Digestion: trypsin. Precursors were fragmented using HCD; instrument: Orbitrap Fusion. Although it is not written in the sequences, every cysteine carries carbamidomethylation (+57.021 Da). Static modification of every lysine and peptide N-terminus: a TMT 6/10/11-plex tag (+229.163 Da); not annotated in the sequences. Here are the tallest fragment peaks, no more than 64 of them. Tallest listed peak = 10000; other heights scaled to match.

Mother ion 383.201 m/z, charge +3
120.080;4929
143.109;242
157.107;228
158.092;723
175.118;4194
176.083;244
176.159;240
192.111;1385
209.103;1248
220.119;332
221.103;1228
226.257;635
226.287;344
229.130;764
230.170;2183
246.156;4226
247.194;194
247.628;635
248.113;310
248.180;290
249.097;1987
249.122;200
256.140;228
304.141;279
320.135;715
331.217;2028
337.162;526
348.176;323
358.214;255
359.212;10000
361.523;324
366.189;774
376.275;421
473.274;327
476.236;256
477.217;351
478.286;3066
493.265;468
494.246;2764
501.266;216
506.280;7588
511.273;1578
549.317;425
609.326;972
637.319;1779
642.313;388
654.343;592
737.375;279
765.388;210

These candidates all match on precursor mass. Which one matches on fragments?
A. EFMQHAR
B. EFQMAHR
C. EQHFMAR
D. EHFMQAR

Answer: A
Series b and y, matched ions: 9 for A, 6 for B, 3 for C and 3 for D.

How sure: secure
Labelled peaks: 120.080 [immonium F] | 157.107 [y1-H2O] | 158.092 [y1-NH3] | 175.118 [y1] | 192.111 [y3++] | 209.103 [int. HA] | 229.130 [y2-NH3] | 230.170 [whole tag] | 246.156 [y2] | 247.628 [y4-NH3++] | 256.140 [y4++] | 331.217 [a1] | 337.162 [int. QHA] | 359.212 [b1] | 366.189 [y3-NH3] | 478.286 [a2] | 493.265 [y4-H2O] | 494.246 [y4-NH3] | 506.280 [b2] | 511.273 [y4] | 609.326 [a3] | 637.319 [b3] | 642.313 [y5]